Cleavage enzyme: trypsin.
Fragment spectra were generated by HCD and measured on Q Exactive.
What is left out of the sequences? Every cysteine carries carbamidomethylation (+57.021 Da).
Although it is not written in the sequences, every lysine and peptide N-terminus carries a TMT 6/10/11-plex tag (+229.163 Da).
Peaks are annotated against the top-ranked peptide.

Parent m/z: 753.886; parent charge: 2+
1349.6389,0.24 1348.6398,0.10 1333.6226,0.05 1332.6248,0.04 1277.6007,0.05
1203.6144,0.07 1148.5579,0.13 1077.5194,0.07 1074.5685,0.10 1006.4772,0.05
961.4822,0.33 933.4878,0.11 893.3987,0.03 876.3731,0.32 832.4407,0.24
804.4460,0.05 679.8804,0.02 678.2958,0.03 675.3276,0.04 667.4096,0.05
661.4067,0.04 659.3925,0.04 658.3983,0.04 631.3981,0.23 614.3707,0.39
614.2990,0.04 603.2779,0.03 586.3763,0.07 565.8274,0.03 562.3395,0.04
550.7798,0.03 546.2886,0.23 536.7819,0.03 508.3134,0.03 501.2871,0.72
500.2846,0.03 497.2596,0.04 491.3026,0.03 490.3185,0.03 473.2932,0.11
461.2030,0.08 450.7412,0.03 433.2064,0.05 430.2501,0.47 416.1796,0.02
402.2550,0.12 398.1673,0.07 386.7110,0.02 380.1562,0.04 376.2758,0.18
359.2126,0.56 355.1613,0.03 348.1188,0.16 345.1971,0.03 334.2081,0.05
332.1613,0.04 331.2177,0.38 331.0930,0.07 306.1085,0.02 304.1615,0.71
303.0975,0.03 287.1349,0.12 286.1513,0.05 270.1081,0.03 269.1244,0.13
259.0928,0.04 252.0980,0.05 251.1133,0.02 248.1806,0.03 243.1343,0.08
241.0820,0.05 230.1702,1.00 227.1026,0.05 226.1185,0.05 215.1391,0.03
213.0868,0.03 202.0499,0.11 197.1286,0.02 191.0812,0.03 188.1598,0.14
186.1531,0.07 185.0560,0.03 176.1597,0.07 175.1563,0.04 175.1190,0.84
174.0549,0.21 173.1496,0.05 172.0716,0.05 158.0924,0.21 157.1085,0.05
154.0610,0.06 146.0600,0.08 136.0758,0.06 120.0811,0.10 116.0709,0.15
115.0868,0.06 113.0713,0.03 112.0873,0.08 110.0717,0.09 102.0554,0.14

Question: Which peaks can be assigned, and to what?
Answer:
- 230.1702: whole tag
- 175.1190: y(1)
- 501.2871: b(3)
- 304.1615: y(2)
- 359.2126: b(1)
- 430.2501: b(2)
- 614.3707: b(4)
- 331.2177: a(1)
- 961.4822: b(6)
- 876.3731: y(6)-NH3
- 832.4407: b(5)
- 546.2886: y(4)
- 158.0924: y(1)-NH3
- 348.1188: internal-W[+31.9898]E
- 102.0554: imm. E
- 1148.5579: y(9)
- 287.1349: y(2)-NH3
- 402.2550: a(2)
- 473.2932: a(3)
- 933.4878: a(6)
- 1074.5685: b(7)
- 461.2030: internal-IW[+31.9898]E
- 112.0873: imm. R-NH3
- 243.1343: internal-EL
- 1203.6144: b(8)
- 1077.5194: y(8)
- 586.3763: a(4)
- 804.4460: a(5)
- 286.1513: y(2)-H2O
- 1006.4772: y(7)
- 433.2064: y(3)
- 157.1085: y(1)-H2O
- 241.0820: internal-EE-H2O
- 259.0928: internal-EE
- 332.1613: internal-IW[+31.9898]
- 675.3276: y(5)
- 215.1391: internal-EL-CO
- 893.3987: y(6)
- 416.1796: y(3)-NH3

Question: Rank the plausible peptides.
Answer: EAAIW[+31.9898]ELEER (prob. 0.90)